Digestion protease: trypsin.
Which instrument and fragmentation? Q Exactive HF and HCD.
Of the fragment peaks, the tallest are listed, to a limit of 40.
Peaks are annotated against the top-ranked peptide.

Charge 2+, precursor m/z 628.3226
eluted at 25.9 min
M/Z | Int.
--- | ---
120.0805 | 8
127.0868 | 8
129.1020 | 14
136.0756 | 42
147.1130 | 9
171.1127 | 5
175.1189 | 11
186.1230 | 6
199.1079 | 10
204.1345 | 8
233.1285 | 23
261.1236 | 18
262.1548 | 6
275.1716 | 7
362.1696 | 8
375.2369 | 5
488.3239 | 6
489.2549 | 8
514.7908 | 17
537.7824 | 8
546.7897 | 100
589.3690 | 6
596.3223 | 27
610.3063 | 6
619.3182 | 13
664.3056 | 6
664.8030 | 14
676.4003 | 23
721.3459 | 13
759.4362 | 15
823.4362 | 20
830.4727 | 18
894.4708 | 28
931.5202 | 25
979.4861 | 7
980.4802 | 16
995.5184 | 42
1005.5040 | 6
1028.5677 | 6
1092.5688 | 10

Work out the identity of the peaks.
175.12: y1; 262.15: y2; 375.24: y3; 488.32: y4; 589.37: y5; 676.40: y6; 823.44: y7; 894.47: y8; 995.52: y9; 1092.57: y10; 546.79: y10^2; 261.12: b2; 362.17: b3; 759.44: y7-CH4SO; 830.47: y8-CH4SO; 931.52: y9-CH4SO; 489.25: y9-H2O^2; 1028.57: y10-CH4SO; 514.79: y10-CH4SO^2; 537.78: y10-H2O^2; 233.13: a2; 596.32: prec-CH4SO^2; 619.32: prec-H2O^2; 171.11: internal-PT-CO; 199.11: internal-PT; 136.08: Imm-Y

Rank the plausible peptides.
#1 YPTAM[Oxidation]STLLSR - 0.99

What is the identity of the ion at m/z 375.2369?
Ion: y3. m/z: 375.2369. Corresponds to the last 3 residues (LSR), charge 1+.

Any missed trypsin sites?
There are none.

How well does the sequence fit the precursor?
The theoretical m/z is 628.3212, which gives an error of +2.2 ppm.

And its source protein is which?
Flavin-containing monooxygenase (SMAX5B_017607, A0A2U9C3Z0), residues 824 to 834 (shared; other genes: 1).